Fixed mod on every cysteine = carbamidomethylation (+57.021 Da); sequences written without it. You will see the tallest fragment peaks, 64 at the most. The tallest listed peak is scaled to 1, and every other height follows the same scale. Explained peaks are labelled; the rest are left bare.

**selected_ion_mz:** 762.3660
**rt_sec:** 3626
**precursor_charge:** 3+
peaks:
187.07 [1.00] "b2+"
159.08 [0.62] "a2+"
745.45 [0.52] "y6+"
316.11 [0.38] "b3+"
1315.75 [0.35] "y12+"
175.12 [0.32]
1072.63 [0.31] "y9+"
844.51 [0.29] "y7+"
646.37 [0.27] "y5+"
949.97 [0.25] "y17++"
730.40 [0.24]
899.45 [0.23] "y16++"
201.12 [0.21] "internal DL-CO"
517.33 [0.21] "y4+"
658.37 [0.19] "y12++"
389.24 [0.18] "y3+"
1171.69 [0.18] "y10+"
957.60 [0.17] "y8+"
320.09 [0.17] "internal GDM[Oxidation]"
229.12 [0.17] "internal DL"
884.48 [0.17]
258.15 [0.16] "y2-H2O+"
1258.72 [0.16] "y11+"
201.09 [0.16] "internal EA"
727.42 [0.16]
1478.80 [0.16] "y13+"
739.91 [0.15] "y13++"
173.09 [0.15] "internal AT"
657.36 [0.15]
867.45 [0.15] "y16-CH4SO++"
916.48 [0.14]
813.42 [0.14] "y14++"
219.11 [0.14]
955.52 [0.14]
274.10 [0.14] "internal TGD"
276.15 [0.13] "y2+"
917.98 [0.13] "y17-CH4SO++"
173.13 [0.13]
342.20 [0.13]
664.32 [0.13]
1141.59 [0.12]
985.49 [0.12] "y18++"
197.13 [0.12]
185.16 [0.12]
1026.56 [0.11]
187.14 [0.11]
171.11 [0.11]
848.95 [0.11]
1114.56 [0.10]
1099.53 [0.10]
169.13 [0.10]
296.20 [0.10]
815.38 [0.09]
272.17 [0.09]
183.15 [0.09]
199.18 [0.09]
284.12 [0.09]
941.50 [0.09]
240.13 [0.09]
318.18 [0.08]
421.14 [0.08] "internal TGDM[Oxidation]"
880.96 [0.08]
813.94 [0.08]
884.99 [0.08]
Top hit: GEEATGDM[Oxidation]YGSVDLVVEKLEK (0.99)
PTMs: oxidation on M8 | Molecular formula: C97H157N23O38S | Calculated mass: 2284.0781 Da | Precursor mass error: -0.8 ppm | Bond coverage: 17 of 20 | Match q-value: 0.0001 | Measured neutral mass: 2284.076 Da

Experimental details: Source species: Moorella thermoacetica ATCC 39073. The sample: strain: ATCC 39073; material: spores; treatment: sporulation at 55 °C; medium: meat liver agar; extract: total spore protein extract. For digestion, trypsin was used. Acquisition details: instrument Exactive Plus, fragmentation HCD.